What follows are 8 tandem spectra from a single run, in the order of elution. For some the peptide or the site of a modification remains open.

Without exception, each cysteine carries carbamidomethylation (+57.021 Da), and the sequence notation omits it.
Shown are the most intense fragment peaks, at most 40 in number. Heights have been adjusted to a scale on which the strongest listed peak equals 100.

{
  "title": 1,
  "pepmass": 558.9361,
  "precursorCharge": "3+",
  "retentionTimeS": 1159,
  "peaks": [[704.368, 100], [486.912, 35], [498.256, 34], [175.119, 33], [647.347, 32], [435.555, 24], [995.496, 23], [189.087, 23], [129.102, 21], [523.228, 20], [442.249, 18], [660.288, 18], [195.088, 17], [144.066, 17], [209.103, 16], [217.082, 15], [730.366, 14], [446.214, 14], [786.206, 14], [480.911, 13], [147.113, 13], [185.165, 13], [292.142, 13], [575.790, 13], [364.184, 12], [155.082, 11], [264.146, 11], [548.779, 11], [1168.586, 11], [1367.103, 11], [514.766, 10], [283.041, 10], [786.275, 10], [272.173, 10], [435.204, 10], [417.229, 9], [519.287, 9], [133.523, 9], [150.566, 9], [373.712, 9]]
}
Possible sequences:
1) DTPGHATPGHGGATGSVR (prob. 90%)
Formula: C68H107N25O25
Share of listed intensity explained: 52%
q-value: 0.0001
Order taken from the database: D1-T2, P3-A6, P8-H10, G12-A13, T14-V17
Marked peaks: 175.119 y1, 519.287 y5, 647.347 y7, 704.368 y8, 995.496 y11, 498.256 y11^2+, 548.779 y12^2+, 486.912 y16^3+, 217.082 b2, 189.087 a2, 155.082 internal-PG, 195.088 internal-GH, 209.103 internal-HA, 292.142 internal-PGH

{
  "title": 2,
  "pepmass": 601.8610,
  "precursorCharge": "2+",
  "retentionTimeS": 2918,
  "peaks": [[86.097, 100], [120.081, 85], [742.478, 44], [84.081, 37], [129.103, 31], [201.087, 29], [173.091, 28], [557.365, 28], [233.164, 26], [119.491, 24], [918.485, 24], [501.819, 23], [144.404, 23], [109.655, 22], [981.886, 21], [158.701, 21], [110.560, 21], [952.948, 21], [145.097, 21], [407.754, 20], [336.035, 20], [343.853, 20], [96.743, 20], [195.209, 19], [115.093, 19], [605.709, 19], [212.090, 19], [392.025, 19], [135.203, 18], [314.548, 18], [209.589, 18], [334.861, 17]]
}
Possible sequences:
1) AEFLGKPTIVK (prob. 90%)
Formula: C57H95N13O15
Share of listed intensity explained: 46%
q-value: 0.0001
Order taken from the database: A1-E2, F3-L4, G5-K6, P7-K11
Marked peaks: 557.365 y5, 742.478 y7, 501.819 y9^2+, 201.087 b2, 129.103 y1-H2O, 173.091 a2, 84.081 K-NH3 immonium, 86.097 L/I immonium, 120.081 F immonium

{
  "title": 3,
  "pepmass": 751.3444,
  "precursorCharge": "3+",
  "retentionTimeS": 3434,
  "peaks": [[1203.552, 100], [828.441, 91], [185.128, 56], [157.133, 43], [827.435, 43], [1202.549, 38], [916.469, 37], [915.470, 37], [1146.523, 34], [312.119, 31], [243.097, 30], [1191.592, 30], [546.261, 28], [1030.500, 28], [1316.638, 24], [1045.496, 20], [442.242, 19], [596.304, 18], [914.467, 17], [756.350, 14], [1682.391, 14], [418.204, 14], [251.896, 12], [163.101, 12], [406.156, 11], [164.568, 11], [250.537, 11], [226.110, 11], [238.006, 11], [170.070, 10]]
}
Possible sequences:
1) [Acetyl]-AESASEDDTLPEEEREFKK (prob. 60%)
Marked peaks: 1191.592 y9, 596.304 y9^2+, 243.097 b2, 312.119 b3-H2O

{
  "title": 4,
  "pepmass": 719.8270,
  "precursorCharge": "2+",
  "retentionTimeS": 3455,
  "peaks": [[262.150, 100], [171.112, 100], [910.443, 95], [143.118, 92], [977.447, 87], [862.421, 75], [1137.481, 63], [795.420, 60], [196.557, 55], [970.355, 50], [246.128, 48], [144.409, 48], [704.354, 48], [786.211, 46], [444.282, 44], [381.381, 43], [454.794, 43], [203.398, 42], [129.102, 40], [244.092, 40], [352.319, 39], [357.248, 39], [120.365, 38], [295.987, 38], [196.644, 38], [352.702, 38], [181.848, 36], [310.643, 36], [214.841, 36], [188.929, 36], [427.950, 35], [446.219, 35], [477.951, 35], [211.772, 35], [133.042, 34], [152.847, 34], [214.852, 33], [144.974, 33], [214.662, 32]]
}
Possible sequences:
1) TSLCDGTVLDDSR (prob. 90%)
Formula: C56H95N17O25S
Share of listed intensity explained: 21%
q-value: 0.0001
Order taken from the database: T1-L3, G6-T7, V8-D11, S12-R13
Marked peaks: 262.150 y2, 704.354 y6, 862.421 y8, 977.447 y9, 1137.481 y10, 133.042 C(cam) immonium

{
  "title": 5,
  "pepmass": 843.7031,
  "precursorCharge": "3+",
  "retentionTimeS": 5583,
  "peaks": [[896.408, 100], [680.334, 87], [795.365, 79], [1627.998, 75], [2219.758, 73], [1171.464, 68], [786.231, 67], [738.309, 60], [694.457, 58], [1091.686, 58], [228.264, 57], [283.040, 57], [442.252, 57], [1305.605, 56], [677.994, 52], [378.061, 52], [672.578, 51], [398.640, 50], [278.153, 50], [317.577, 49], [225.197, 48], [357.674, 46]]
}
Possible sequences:
1) LTALDYHNPDAFDCTDETQFR (prob. 60%)
Marked peaks: 680.334 y5, 795.365 y6, 896.408 y7, 1171.464 y9

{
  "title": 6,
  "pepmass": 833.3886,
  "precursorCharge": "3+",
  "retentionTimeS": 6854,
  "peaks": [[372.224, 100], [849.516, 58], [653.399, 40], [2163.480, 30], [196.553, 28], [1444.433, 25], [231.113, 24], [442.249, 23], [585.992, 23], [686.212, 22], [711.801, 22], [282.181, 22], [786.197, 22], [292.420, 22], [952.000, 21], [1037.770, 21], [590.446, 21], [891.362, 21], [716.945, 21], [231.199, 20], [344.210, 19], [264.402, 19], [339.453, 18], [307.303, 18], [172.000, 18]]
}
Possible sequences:
1) QFFEENNMTYSEEPVPAIPGAK (prob. 60%)
Marked peaks: 372.224 y4, 653.399 y7, 849.516 y9, 891.362 b7-H2O, 282.181 internal-PAI

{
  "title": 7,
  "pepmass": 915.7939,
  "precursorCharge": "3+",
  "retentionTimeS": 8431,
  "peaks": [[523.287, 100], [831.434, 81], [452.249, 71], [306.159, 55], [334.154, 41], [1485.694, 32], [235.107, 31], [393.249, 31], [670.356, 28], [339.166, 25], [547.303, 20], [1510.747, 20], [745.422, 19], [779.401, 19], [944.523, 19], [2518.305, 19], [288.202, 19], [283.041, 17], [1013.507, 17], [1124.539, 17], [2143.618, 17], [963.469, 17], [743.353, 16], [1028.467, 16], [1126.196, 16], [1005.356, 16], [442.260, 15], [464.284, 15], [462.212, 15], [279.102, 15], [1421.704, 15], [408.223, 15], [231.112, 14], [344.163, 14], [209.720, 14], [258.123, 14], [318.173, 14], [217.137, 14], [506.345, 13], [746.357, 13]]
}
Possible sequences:
1) FWAGIVFPDITHGSSADLPPNVNYK (prob. 60%)
Marked peaks: 523.287 y4, 831.434 y7, 944.523 y8, 334.154 b2, 462.212 b4, 1510.747 b14-H2O, 306.159 a2, 408.223 internal-PPNV

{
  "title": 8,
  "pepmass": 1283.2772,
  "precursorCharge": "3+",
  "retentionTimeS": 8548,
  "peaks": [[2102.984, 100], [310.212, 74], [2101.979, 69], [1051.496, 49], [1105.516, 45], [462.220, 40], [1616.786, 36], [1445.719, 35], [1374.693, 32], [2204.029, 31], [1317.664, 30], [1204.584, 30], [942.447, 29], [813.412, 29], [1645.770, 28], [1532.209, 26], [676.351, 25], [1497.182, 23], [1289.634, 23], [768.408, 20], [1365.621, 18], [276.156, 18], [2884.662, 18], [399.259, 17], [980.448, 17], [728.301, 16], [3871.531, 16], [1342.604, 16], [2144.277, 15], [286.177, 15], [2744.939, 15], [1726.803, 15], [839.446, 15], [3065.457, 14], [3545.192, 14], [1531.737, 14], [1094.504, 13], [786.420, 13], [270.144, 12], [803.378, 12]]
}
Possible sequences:
1) LTLACGGIAMNSIDDLTPDCLGNAGLVYEHTLGEEK (prob. 90%)
Formula: C163H263N43O58S3
Share of listed intensity explained: 70%
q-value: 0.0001
Order taken from the database: L1-A4, C5-I8, A9-L16, P18-L21, G22-N23, T31-L32, G33-E34, E35-K36
Marked peaks: 276.156 y2, 462.220 y4, 676.351 y6, 813.412 y7, 942.447 y8, 1105.516 y9, 1204.584 y10, 1317.664 y11, 1374.693 y12, 1445.719 y13, 1616.786 y15, 2101.979 y19, 1051.496 y19^2+, 399.259 b4, 786.420 b8, 1645.770 b16, 310.212 b3-H2O, 768.408 b8-H2O, 839.446 b9-H2O, 286.177 internal-TLA, 2102.984 y19 isotope

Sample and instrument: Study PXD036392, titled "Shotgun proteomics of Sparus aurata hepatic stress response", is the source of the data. This sample is of Sparus aurata origin. Sample details: material: liver; trial: net handling; time: 45 days. Proteins were subjected to digestion with trypsin. The instrument was Q Exactive.